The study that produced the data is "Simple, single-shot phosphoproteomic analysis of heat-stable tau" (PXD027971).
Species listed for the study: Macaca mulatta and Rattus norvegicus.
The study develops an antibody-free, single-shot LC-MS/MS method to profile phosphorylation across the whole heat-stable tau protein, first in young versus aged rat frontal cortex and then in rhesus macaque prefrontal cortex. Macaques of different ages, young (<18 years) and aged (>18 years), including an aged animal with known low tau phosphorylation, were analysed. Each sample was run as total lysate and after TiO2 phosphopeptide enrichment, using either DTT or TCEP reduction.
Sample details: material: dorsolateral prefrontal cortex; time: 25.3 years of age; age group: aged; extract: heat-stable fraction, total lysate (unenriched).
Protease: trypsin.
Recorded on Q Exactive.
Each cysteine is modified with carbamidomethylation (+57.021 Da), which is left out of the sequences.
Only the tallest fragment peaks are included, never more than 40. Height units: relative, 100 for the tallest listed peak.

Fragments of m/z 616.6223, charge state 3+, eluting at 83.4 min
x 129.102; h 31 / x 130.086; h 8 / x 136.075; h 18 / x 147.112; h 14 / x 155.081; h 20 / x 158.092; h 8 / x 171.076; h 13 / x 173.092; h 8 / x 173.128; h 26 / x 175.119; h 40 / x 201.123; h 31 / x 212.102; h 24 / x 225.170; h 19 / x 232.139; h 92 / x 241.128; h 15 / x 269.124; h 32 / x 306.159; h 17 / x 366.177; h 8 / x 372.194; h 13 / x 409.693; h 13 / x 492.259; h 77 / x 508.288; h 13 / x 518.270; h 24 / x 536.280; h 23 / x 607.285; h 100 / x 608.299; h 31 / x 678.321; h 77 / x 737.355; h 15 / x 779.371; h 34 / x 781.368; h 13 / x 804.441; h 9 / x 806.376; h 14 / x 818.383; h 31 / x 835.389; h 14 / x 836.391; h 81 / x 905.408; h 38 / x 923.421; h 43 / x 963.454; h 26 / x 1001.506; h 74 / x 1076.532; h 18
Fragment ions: 175.12 (y1), 306.16 (y2), 492.26 (y4), 607.29 (y5), 678.32 (y6), 779.37 (y7), 836.39 (y8), 923.42 (y9), 212.10 (b3), 269.12 (b4), 366.18 (b5), 536.28 (b7), 737.36 (b10), 158.09 (y1-NH3), 818.38 (y8-H2O), 409.69 (y8-H2O²⁺), 905.41 (y9-H2O), 781.37 (y17-H2O²⁺), 518.27 (b7-H2O), 806.38 (b11-H2O), 241.13 (a4), 508.29 (a7), 155.08 (internal-GP), 173.09 (internal-TA)
Match: GGPGPGLGSGSTSGTADSVMR
Conf.: 0.99
PTMs: none; Precursor error: -1.6 ppm; Matched intensity: 64%; Cleavages seen: 13 of 20; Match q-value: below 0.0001; From protein: Microtubule associated protein 6 (MAP6, A0A5F8AFI8); Position in protein: 103-123; Observed mass: 1846.845 Da; Residues the ladder does not order: G1-P3, G6-L7, G8-G10, S11-T12, S18-V19